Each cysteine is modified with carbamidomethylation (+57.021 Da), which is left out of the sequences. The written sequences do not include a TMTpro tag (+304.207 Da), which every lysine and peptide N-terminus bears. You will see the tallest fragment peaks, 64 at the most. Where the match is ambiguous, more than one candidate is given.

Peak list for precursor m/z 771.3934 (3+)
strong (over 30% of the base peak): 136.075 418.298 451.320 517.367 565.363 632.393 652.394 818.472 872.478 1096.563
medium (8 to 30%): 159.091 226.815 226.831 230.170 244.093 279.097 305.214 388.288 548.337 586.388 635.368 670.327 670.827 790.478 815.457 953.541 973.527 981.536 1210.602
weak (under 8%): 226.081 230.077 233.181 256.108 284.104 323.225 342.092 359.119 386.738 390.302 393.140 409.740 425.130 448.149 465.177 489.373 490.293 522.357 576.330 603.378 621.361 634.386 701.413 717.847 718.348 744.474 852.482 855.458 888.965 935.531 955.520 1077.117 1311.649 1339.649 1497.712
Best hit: LVS(fo)WYDNETGYSNK
Certainty: 90%
Next best: -
Formula: C92[13C]14H156N20[15N]4O33
Calculated mass: 2311.1618 Da
Share of listed intensity explained: 79%
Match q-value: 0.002
Stretches of unproven order: none
What each peak is: 136.075 -> imm. Y, 159.091 -> imm. W, 226.081 -> internal NE-H2O, 230.077 -> internal DN, 244.093 -> internal NE, 279.097 -> internal YD, 305.214 -> whole tag, 359.119 -> internal DNE, 390.302 -> a1+, 393.140 -> internal YDN, 418.298 -> b1+, 451.320 -> y1+, 465.177 -> internal S(fo)WY, 489.373 -> a2+, 517.367 -> b2+, 548.337 -> y2-NH3+, 565.363 -> y2+, 632.393 -> b3+, 634.386 -> y3-H2O+, 635.368 -> y3-NH3+, 652.394 -> y3+, 790.478 -> a4+, 815.457 -> y4+, 818.472 -> b4+, 855.458 -> y5-NH3+, 872.478 -> y5+, 953.541 -> a5+, 955.520 -> y6-H2O+, 973.527 -> y6+, 981.536 -> b5+, 1096.563 -> b6+, 1210.602 -> b7+, 1311.649 -> a8+, 1339.649 -> b8+, 1497.712 -> b10+

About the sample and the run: The peptides come from proteins digested with trypsin. Run on Orbitrap Fusion Lumos.